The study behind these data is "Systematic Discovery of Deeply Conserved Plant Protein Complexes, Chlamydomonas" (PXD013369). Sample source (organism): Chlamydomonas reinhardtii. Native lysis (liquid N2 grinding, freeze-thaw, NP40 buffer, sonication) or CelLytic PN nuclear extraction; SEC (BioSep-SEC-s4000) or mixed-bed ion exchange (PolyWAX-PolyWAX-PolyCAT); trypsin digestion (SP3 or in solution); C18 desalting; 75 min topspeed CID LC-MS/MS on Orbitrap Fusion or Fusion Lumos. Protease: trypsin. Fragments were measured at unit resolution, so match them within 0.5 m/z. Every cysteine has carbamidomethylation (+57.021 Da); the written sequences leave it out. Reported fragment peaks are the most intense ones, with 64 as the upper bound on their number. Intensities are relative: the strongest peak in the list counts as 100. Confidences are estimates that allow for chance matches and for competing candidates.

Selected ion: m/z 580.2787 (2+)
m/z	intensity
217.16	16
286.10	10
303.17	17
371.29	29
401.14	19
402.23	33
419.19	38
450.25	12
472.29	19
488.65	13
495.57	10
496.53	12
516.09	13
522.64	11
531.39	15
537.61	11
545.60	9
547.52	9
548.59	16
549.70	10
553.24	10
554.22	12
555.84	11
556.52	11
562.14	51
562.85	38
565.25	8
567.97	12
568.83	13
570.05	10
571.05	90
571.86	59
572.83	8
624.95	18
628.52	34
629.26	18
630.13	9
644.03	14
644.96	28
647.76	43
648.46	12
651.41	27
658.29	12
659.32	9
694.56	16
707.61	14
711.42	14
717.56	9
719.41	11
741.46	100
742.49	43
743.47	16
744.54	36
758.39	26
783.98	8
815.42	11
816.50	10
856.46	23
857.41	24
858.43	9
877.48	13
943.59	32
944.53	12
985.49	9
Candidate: DTSDPLEVQR (almost certain)
Modified residues: none | Calculated monoisotopic mass: 1158.5517 Da | Mass error: -7.6 ppm | Share of listed intensity explained: 45% | Backbone bonds with an ion: 7 of 9 | Neutral mass: 1158.543 Da
Peak annotations:
ion	m/z
y6	741.46
precursor-H2O^2	571.05
y6 13C	742.49
b4	419.19
y3	402.23
y8	943.59
y6^2	371.29
b7	758.39
b8	857.41
y7	856.46
b4-H2O	401.14
y8^2	472.29
b6	629.26
y2	303.17
b2	217.16
y4	531.39
y8 13C	944.53
b3-H2O	286.10
b9	985.49
b6 13C	630.13
b8 13C	858.43